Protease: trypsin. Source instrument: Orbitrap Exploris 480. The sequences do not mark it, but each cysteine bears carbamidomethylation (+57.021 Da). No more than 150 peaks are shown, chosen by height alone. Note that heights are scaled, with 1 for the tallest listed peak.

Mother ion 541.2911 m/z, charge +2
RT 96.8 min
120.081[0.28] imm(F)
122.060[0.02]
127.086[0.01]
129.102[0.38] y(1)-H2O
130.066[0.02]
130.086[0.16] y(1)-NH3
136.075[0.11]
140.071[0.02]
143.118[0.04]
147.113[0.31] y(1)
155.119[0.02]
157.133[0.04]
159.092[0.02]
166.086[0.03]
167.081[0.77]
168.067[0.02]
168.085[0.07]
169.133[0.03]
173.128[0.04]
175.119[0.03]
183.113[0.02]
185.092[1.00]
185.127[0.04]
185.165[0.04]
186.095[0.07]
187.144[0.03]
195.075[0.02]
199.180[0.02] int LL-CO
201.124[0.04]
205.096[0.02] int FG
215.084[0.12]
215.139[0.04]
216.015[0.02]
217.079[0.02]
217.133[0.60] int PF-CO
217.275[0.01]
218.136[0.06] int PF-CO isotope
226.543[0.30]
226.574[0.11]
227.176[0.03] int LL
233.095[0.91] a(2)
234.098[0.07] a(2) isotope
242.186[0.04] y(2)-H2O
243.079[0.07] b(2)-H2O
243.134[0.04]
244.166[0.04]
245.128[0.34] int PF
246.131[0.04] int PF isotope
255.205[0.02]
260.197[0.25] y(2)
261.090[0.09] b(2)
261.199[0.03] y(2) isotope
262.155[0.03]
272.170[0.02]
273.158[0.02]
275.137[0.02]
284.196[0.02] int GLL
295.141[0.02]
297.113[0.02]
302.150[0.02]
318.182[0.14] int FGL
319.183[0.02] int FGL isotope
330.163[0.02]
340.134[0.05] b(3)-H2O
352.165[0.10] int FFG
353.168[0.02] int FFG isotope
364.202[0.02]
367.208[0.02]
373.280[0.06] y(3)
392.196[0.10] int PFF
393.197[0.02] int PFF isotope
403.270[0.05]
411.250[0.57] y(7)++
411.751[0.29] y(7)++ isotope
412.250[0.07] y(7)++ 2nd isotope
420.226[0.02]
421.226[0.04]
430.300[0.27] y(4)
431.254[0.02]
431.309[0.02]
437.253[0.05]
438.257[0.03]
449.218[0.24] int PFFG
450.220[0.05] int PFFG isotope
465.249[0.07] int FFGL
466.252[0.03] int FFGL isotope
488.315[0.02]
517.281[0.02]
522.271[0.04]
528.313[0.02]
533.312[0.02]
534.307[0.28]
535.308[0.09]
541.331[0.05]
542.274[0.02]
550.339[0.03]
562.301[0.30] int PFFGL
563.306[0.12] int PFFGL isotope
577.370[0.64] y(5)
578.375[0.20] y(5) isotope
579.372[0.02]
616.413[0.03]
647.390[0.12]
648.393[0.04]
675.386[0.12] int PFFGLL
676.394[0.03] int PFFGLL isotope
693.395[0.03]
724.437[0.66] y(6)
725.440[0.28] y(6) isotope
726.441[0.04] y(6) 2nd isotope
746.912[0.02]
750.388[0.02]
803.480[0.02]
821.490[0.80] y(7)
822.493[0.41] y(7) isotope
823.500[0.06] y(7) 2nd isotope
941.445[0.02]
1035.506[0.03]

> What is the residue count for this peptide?
It has 9 residues.

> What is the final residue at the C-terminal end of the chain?
K, lysine.

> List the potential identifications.
EMPFFGLLK - firm

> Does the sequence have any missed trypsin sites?
No missed cleavages.

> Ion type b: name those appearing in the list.
b2.